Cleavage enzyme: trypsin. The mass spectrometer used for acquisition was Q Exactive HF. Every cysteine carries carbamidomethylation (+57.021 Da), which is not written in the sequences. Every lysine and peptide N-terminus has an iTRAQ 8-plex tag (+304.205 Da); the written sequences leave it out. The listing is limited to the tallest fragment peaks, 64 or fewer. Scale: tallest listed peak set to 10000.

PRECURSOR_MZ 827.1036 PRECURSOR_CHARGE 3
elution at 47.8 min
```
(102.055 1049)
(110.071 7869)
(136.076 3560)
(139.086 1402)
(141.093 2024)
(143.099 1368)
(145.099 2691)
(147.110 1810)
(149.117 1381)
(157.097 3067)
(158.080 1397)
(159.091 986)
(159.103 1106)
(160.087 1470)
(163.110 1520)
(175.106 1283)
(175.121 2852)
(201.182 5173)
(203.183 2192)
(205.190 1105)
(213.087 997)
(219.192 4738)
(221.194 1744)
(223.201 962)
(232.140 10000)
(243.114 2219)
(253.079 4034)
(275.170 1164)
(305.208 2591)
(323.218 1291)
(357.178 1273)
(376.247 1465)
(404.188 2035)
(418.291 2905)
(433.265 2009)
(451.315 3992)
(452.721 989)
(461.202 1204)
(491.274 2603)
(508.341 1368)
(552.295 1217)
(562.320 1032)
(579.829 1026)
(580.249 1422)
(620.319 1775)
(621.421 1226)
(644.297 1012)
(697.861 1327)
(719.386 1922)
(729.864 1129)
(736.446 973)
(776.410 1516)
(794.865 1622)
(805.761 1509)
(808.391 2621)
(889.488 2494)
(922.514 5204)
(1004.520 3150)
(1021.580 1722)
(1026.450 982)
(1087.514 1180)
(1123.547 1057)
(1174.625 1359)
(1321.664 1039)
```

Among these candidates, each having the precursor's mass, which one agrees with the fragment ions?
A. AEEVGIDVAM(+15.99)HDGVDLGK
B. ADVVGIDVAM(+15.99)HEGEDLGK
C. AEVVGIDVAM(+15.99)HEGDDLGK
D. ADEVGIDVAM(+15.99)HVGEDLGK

ADEVGIDVAM(+15.99)HVGEDLGK, option D. b and y ions matched: 5 for A, 7 for B, 5 for C and 17 for D.

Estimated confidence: 0.99
What each peak is: 110.071 is immonium H, 922.514 is y6, 451.315 is y1, 1004.520 is b7, 491.274 is b2, 889.488 is b6, 719.386 is b4, 620.319 is b3, 1021.580 is y7, 776.410 is b5, 376.247 is b1, 508.341 is y2, 1174.625 is b9, 621.421 is y3, 729.864 is b11^2+, 102.055 is immonium E, 1321.664 is b10, 579.829 is y8^2+, 736.446 is y4